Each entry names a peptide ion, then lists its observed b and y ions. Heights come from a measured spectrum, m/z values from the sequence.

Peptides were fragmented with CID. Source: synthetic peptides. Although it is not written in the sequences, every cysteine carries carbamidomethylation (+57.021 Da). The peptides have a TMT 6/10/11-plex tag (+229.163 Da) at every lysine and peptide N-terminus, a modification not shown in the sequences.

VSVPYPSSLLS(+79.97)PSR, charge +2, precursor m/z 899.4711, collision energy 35
329.239(25.0) "b1"
359.204(38.0) "y3"
416.271(36.0) "b2"
463.721(3.0) "y8(2+)"
512.247(3.0) "y9(2+)"
515.339(100.0) "b3"
526.202(9.0) "y4"
593.779(2.0) "y10(2+)"
612.392(14.0) "b4"
639.286(6.0) "y5"
642.305(11.0) "y11(2+)"
691.839(2.0) "y12(2+)"
735.355(5.0) "y13(2+)"
752.370(7.0) "y6"
775.455(45.0) "b5"
839.402(17.0) "y7"
872.508(52.0) "b6"
926.434(14.0) "y8"
959.540(7.0) "b7"
1023.487(23.0) "y9"
1046.572(9.0) "b8"
1159.656(16.0) "b9"
1186.550(53.0) "y10"
1272.740(13.0) "b10"
1283.603(68.0) "y11"
1382.672(7.0) "y12"
1439.739(4.0) "b11"
1469.704(16.0) "y13"
1623.823(5.0) "b13"

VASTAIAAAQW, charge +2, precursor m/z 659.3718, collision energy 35
329.239(4.2) "b1"
333.156(37.5) "y2"
400.276(8.3) "b2"
404.193(29.2) "y3"
475.230(20.8) "y4"
487.308(8.3) "b3"
546.267(41.7) "y5"
588.355(37.5) "b4"
730.388(4.2) "y7"
772.477(66.7) "b6"
843.514(54.2) "b7"
914.551(66.7) "b8"
985.588(100.0) "b9"
1113.646(8.3) "b10"

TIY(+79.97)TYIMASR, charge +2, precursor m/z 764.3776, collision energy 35
262.151(14.0) "y2"
331.218(16.0) "b1"
333.188(32.0) "y3"
444.302(11.0) "b2"
464.229(100.0) "y4"
577.313(29.0) "y5"
599.272(6.0) "y9(2+)"
687.332(11.0) "b3"
740.376(23.0) "y6"
788.379(6.0) "b4"
841.424(22.0) "y7"
951.443(27.0) "b5"
1064.527(59.0) "b6"
1084.453(40.0) "y8"
1195.567(27.0) "b7"
1197.537(40.0) "y9"
1266.604(18.0) "b8"
1353.636(11.0) "b9"

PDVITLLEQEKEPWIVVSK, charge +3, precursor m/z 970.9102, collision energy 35
376.276(10.0) "y1"
442.250(43.0) "b2"
463.308(25.0) "y2"
480.808(1.0) "y6(2+)"
541.318(14.0) "b3"
562.376(21.0) "y3"
654.402(13.0) "b4"
661.445(28.0) "y4"
755.450(10.0) "b5"
772.484(38.0) "y9(2+)"
774.529(13.0) "y5"
837.006(4.0) "y10(2+)"
863.014(43.0) "b11(2+)"
868.534(18.0) "b6"
901.035(26.0) "y11(2+)"
927.535(100.0) "b12(2+)"
960.608(4.0) "y6"
976.061(2.0) "b13(2+)"
981.618(12.0) "b7"
1022.098(20.0) "y13(2+)"
1057.661(85.0) "y7"
1069.101(15.0) "b14(2+)"
1078.640(6.0) "y14(2+)"
1110.661(18.0) "b8"
1125.643(33.0) "b15(2+)"
1129.164(17.0) "y15(2+)"
1175.177(35.0) "b16(2+)"
1185.706(25.0) "y16(2+)"
1186.703(18.0) "y8"
1224.711(22.0) "b17(2+)"
1235.240(93.0) "y17(2+)"
1238.719(6.0) "b9"
1268.227(9.0) "b18(2+)"
1292.754(5.0) "y18(2+)"
1367.762(18.0) "b10"
1543.961(3.0) "y9"
1673.004(1.0) "y10"
1725.020(2.0) "b11"
1801.062(1.0) "y11"
1854.062(8.0) "b12"

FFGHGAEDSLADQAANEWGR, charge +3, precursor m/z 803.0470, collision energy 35
232.140(4.7) "y2"
331.156(1.6) "y5(2+)"
359.697(6.2) "b4(2+)"
377.239(10.9) "b1"
388.208(14.1) "b5(2+)"
418.220(28.1) "y3"
423.727(1.6) "b6(2+)"
466.223(3.1) "y8(2+)"
488.248(18.8) "b7(2+)"
523.736(6.2) "y9(2+)"
524.307(4.7) "b2"
545.761(56.2) "b8(2+)"
547.262(26.6) "y4"
559.255(6.2) "y10(2+)"
581.328(100.0) "b3"
589.277(10.9) "b9(2+)"
615.797(60.9) "y11(2+)"
645.819(40.6) "b10(2+)"
659.313(7.8) "y12(2+)"
661.305(50.0) "y5"
681.338(84.4) "b11(2+)"
716.826(15.6) "y13(2+)"
718.387(23.4) "b4"
732.342(78.1) "y6"
775.409(29.7) "b5"
781.348(9.4) "y14(2+)"
816.866(9.4) "y15(2+)"
838.399(4.7) "b14(2+)"
845.377(14.1) "y16(2+)"
846.446(15.6) "b6"
873.918(46.9) "b15(2+)"
913.906(4.7) "y17(2+)"
931.438(71.9) "y8"
942.417(7.8) "y18(2+)"
975.489(9.4) "b7"
995.461(37.5) "b17(2+)"
1015.951(9.4) "y19(2+)"
1046.465(53.1) "y9"
1090.516(17.2) "b8"
1117.502(92.2) "y10"
1177.548(3.1) "b9"
1230.586(12.5) "y11"
1290.632(3.1) "b10"
1317.618(10.9) "y12"
1361.669(4.7) "b11"
1432.645(6.2) "y13"
1476.696(4.7) "b12"
1561.688(1.6) "y14"